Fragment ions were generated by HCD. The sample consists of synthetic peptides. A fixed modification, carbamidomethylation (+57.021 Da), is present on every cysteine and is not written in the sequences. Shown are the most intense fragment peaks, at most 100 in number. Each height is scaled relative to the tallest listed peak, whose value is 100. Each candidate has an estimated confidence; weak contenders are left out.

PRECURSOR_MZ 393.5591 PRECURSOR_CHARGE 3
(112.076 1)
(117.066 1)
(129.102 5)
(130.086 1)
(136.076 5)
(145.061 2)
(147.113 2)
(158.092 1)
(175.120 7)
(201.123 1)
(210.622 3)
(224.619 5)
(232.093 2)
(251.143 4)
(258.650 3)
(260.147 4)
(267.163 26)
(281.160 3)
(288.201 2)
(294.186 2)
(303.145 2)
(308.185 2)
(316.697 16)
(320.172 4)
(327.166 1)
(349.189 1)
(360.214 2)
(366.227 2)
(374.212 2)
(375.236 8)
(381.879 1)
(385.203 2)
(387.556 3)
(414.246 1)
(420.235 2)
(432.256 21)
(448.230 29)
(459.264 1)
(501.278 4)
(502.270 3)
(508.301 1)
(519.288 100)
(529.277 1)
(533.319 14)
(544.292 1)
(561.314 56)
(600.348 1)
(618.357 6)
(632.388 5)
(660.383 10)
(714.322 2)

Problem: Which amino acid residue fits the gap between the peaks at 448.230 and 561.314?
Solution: The difference is 113.084, which corresponds to leucine or isoleucine (L/I), residue mass 113.084.

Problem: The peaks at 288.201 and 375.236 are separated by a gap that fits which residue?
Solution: Subtraction gives 87.035, which matches the residue mass of serine (S) (87.032).

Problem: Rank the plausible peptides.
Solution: YRQLVSGSLR
Chance of being right: 99%

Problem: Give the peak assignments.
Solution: 175.12: y1, 288.20: y2, 375.24: y3, 432.26: y4, 519.29: y5, 260.15: y5(2+), 618.36: y6, 366.23: y7(2+), 508.30: y9(2+), 320.17: b2, 448.23: b3, 224.62: b3(2+), 561.31: b4, 281.16: b4(2+), 660.38: b5, 374.21: b6(2+), 158.09: y1-NH3, 414.25: y4-H2O, 501.28: y5-H2O, 251.14: y5-H2O(2+), 600.35: y6-H2O, 303.15: b2-NH3, 544.29: b4-NH3, 420.24: a3, 533.32: a4, 632.39: a5, 387.56: p-H2O(3+), 117.07: internal SG-CO, 145.06: internal SG, 201.12: internal SL, 232.09: internal SGS, 136.08: imm Y